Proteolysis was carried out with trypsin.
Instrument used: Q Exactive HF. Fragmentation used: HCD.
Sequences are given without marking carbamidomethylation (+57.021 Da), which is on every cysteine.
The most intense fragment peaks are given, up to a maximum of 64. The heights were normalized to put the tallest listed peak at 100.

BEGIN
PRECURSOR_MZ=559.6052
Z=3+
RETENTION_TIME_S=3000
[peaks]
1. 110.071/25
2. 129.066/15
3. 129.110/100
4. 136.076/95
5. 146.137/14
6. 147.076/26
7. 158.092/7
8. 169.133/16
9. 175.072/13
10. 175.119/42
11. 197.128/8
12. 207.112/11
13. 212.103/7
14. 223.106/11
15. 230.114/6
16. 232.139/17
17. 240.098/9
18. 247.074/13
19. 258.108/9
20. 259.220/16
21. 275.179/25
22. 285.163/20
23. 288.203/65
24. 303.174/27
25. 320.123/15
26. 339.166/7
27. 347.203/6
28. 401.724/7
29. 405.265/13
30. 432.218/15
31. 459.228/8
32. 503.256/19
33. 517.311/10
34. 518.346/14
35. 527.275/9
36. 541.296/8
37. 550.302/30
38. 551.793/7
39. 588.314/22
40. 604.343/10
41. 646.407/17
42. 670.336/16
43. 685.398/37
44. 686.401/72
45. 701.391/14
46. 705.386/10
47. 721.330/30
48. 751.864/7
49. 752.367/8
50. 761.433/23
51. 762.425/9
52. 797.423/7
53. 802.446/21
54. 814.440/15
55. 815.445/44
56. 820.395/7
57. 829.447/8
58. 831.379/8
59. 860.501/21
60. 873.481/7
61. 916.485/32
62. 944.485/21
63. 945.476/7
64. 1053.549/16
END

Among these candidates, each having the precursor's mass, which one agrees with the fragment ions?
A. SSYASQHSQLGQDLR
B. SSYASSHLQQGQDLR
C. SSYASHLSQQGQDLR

Which one? A, SSYASQHSQLGQDLR.

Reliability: 99%
Peak assignments: [(136.076, "Y immonium"), (288.203, "y2"), (175.119, "y1"), (916.485, "y8"), (147.076, "a2"), (110.071, "H immonium"), (588.314, "y5"), (1053.549, "y9"), (670.336, "y12 2+"), (320.123, "b3-H2O"), (701.391, "y6"), (175.072, "b2"), (527.275, "y9 2+"), (829.447, "y7"), (752.367, "y13 2+ M+1"), (158.092, "y1-NH3"), (751.864, "y13 2+")]